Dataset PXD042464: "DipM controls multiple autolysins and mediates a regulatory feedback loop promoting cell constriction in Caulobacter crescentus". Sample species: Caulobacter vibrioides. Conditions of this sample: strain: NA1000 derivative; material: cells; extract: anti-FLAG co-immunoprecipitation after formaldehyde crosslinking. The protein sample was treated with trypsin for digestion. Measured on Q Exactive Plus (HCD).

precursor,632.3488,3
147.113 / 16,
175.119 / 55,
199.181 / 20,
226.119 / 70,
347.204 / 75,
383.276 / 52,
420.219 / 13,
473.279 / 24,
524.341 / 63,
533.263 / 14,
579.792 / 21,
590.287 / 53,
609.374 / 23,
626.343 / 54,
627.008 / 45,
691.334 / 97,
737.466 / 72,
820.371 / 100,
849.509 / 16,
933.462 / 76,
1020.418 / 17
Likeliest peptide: LIRPEKPQIETGADATR (prob. 0.99)
Modifications: none
Molecular formula: C81H139N25O27
Precursor error: -1.4 ppm
Explained intensity: 82%
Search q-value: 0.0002
Protein match: DNA-directed RNA polymerase subunit alpha (rpoA, B8H4F8)
Residues: 9-25
Protein's organism: Caulobacter vibrioides
Cleavage: one end was not made by the enzyme
Order not fixed by the main ion series: L1-R3, P4-E5, P7-Q8, A13-D14, A15-T16
Interpreted peaks: {"175.119": "y1+", "199.181": "a2+", "226.119": "int PQ", "347.204": "y3+", "383.276": "b3+", "473.279": "b8-NH3++", "533.263": "y5+", "579.792": "y11++", "590.287": "y6+", "609.374": "b5+", "626.343": "precursor-H2O+++", "691.334": "y7+", "737.466": "b6+", "820.371": "y8+", "933.462": "y9+"}